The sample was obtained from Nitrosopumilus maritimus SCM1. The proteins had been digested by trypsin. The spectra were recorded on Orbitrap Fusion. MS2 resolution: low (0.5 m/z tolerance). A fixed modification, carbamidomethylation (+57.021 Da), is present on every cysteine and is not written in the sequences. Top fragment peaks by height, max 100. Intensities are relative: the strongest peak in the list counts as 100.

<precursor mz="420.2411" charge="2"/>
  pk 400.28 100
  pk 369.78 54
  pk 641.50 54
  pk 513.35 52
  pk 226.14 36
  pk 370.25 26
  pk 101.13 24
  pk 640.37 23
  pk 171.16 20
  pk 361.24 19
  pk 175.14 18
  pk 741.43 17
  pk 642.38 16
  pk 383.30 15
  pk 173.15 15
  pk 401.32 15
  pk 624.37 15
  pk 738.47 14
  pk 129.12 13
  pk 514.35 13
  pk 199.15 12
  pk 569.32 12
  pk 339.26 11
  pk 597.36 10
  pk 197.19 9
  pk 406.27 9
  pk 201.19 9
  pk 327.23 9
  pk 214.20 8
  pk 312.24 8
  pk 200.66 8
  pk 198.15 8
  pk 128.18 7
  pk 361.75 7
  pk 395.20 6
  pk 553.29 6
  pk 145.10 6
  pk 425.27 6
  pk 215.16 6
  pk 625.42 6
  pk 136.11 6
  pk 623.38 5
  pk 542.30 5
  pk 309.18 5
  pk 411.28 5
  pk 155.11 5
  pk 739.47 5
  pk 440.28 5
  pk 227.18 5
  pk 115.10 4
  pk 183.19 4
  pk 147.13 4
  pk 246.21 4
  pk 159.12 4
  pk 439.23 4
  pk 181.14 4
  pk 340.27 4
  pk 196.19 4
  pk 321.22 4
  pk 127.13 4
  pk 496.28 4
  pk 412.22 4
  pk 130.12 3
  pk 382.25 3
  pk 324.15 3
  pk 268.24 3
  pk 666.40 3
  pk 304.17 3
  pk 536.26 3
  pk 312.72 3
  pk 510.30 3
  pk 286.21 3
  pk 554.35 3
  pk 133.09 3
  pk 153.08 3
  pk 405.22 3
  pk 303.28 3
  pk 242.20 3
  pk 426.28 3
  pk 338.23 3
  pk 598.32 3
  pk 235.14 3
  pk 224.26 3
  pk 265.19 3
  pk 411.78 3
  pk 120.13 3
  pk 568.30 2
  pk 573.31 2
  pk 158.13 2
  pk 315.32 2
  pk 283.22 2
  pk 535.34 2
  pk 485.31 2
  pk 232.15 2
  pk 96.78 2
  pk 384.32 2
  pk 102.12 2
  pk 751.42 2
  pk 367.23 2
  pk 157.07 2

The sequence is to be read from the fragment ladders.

The precursor has m/z 420.2411 and charge 2+, which gives a neutral mass of 838.468 Da.

From a start of water plus a proton (19.018), the y ions read from the C-terminal end:
y1 175.14: +156.12 = R
y2 303.28: +128.14 = K/Q
y3 400.28: +97.00 = P
y4 513.35: +113.07 = L/I
y5 641.50: +128.15 = K/Q
y6 738.47: +96.97 = P
Last y -> MH+ (whole peptide): 101.00 = T

b ladder from the N-terminus, baseline proton = 1.007:
b2 199.15: +198.14 = possibly P + T, or V + V (order not shown)
b3 327.23: +128.08 = K/Q
b4 440.28: +113.05 = L/I
Remaining mass between the last b ion and MH+ - H2O: 381.18 = unidentified residues

The matched peptide is TPQIPQR, calculated mass 838.466 Da. Caveat: nothing in these steps tells L from I or K from Q.

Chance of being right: 99%
Assignments: 400.28: y3 | 369.78: y6²⁺ | 641.50: y5 | 513.35: y4 | 171.16: a2 | 175.14: y1 | 642.38: y5 iso1 | 383.30: y3-NH3 | 401.32: y3 iso1 | 624.37: y5-NH3 | 738.47: y6 | 514.35: y4 iso1 | 199.15: b2 | 327.23: b3 | 625.42: y5-NH3 iso1 | 309.18: b3-H2O | 739.47: y6 iso1 | 440.28: b4 | 181.14: b2-H2O | 496.28: y4-NH3 | 382.25: y3-H2O | 286.21: y2-NH3 | 303.28: y2 | 158.13: y1-NH3 | 384.32: y3-NH3 iso1